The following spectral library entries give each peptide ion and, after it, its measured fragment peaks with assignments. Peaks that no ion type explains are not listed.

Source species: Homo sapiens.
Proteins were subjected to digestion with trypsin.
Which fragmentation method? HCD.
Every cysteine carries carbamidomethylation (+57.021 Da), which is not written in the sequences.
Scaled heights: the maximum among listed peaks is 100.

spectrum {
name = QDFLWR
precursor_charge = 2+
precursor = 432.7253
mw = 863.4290
MZ | Int. | Annotation
--- | --- | ---
112.089 | 2 | imm. R-NH3
120.082 | 52 | imm. F
157.110 | 3 | y1-H2O
158.094 | 8 | y1-NH3
159.093 | 13 | imm. W
175.121 | 50 | y1
216.100 | 2 | a2
226.084 | 29 | b2-H2O
227.068 | 7 | b2-NH3
233.167 | 9 | int(FL-CO)
235.110 | 2 | int(DF-CO)
244.095 | 3 | b2
261.162 | 1 | int(FL)
263.105 | 1 | int(DF)
272.178 | 2 | int(LW-CO)
300.173 | 2 | int(LW)
343.191 | 2 | y2-H2O
344.174 | 17 | y2-NH3
361.201 | 100 | y2
373.154 | 13 | b3-H2O
374.135 | 4 | b3-NH3
391.164 | 3 | b3
423.720 | 38 | p-H2O 2+
457.261 | 3 | y3-NH3
474.287 | 47 | y3
486.239 | 11 | b4-H2O
604.331 | 3 | y4-NH3
621.356 | 49 | y4
736.384 | 10 | y5
}
Confidence in the match: very strong

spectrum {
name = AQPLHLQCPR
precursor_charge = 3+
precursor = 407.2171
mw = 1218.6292
MZ | Int. | Annotation
--- | --- | ---
101.072 | 2 | imm. Q
110.072 | 66 | imm. H
172.108 | 3 | a2
175.119 | 15 | y1
183.077 | 50 | b2-NH3
200.103 | 43 | b2
255.145 | 7 | y2-NH3
272.172 | 12 | y2
279.146 | 3 | b3-H2O
340.853 | 8 | y8 3+
348.203 | 21 | int(PLH)
392.229 | 10 | b4-H2O
397.192 | 2 | y6-NH3 2+
432.202 | 19 | y3
461.288 | 5 | int(PLHL)
462.249 | 23 | y7 2+
510.774 | 100 | y8 2+
543.234 | 2 | y4-NH3
560.261 | 53 | y4
566.292 | 17 | y9-NH3 2+
589.348 | 2 | int(PLHLQ)
673.346 | 77 | y5
810.404 | 50 | y6
923.487 | 11 | y7
}
Confidence in the match: very strong

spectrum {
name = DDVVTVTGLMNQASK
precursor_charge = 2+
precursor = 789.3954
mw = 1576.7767
MZ | Int. | Annotation
--- | --- | ---
101.072 | 7 | imm. Q
129.102 | 18 | y1-H2O
130.087 | 11 | y1-NH3
143.118 | 3 | int(GL-CO)
147.113 | 18 | y1
171.113 | 3 | int(GL)
171.149 | 3 | int(VV-CO)
173.129 | 10 | int(VT-CO)
183.113 | 8 | int(VT-H2O)
199.144 | 2 | int(VV)
201.124 | 13 | int(VT)
231.061 | 21 | b2
234.146 | 7 | y2
282.182 | 10 | int(VVT-H2O)
300.191 | 3 | int(VVT)
302.135 | 19 | a3
305.183 | 10 | y3
330.130 | 96 | b3
429.198 | 19 | b4
433.240 | 9 | y4
512.235 | 42 | b5-H2O
530.248 | 16 | b5
547.283 | 20 | y5
611.309 | 19 | b6-H2O
629.316 | 6 | b6
678.321 | 24 | y6
712.352 | 3 | b7-H2O
730.362 | 3 | b7
780.873 | 3 | p-NH3 2+
791.407 | 10 | y7
831.397 | 3 | y8-NH3
848.430 | 58 | y8
932.442 | 7 | y9-NH3
949.478 | 100 | y9
1048.548 | 29 | y10
1131.584 | 3 | y11-H2O
1149.594 | 62 | y11
1248.656 | 14 | y12
}
Confidence in the match: very strong

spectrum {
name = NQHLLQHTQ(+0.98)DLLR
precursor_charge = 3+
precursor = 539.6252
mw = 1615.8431
MZ | Int. | Annotation
--- | --- | ---
101.072 | 8 | imm. Q
110.072 | 100 | imm. H
112.088 | 4 | imm. R-NH3
158.093 | 7 | y1-NH3
175.120 | 39 | y1
199.182 | 7 | int(LL-CO)
223.157 | 14 | int(HL-CO)
226.083 | 14 | b2-NH3
227.176 | 4 | int(LL)
242.151 | 3 | int(LQ)
243.110 | 8 | b2
251.151 | 22 | int(HL)
266.125 | 3 | int(QH)
271.178 | 4 | y2-NH3
288.204 | 8 | y2
362.159 | 6 | b3-H2O
363.145 | 4 | b3-NH3
380.169 | 11 | b3
401.289 | 22 | y3
433.232 | 15 | y7-H2O 2+
442.237 | 12 | y7 2+
458.923 | 7 | y11 3+
476.225 | 4 | b4-NH3
492.297 | 6 | int(QHLL)
493.253 | 9 | b4
497.261 | 9 | y8-H2O 2+
497.758 | 9 | y8-NH3 2+
516.320 | 15 | y4
533.624 | 3 | p-H2O 3+
533.953 | 6 | p-NH3 3+
553.807 | 5 | y9-H2O 2+
562.810 | 4 | y9 2+
606.338 | 5 | b5
610.346 | 6 | y10-H2O 2+
619.354 | 9 | y10 2+
645.360 | 22 | y5
678.875 | 4 | y11-H2O 2+
679.377 | 5 | y11-H2O 2+ iso1
687.881 | 11 | y11 2+
734.401 | 6 | b6
746.408 | 36 | y6
865.456 | 5 | y7-H2O
883.468 | 16 | y7
994.504 | 3 | y8-NH3
1011.522 | 4 | y8
1124.609 | 8 | y9
}
Confidence in the match: very strong

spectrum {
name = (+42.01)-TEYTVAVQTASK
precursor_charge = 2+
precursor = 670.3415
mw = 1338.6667
MZ | Int. | Annotation
--- | --- | ---
116.071 | 6 | a1
129.103 | 4 | y1-H2O
130.087 | 1 | y1-NH3
136.076 | 31 | imm. Y
147.113 | 3 | y1
171.113 | 1 | int(VA)
173.129 | 4 | int(TV-CO)
201.123 | 1 | int(TV)
216.135 | 3 | y2-H2O
228.133 | 1 | int(VQ)
234.145 | 10 | y2
237.123 | 8 | int(YT-CO)
245.114 | 13 | a2
247.108 | 8 | int(YT-H2O)
255.098 | 75 | b2-H2O
265.119 | 10 | int(YT)
272.159 | 2 | int(TVA)
273.109 | 18 | b2
299.171 | 3 | int(AVQ)
305.183 | 8 | y3
371.229 | 1 | int(TVAV)
400.218 | 4 | int(AVQT)
406.231 | 18 | y4
418.162 | 13 | b3-H2O
435.225 | 5 | int(YTVA)
436.170 | 3 | b3
516.280 | 7 | y5-H2O
517.267 | 7 | y5-NH3
519.209 | 18 | b4-H2O
525.287 | 6 | y10-H2O 2+
534.289 | 21 | y5
537.219 | 1 | b4
618.277 | 7 | b5-H2O
633.358 | 33 | y6
686.383 | 3 | y7-H2O
687.374 | 1 | y7-NH3
689.313 | 6 | b6-H2O
704.395 | 100 | y7
803.464 | 51 | y8
886.504 | 1 | y9-H2O
904.511 | 57 | y9
1049.559 | 7 | y10-H2O
1067.575 | 54 | y10
}
Confidence in the match: very strong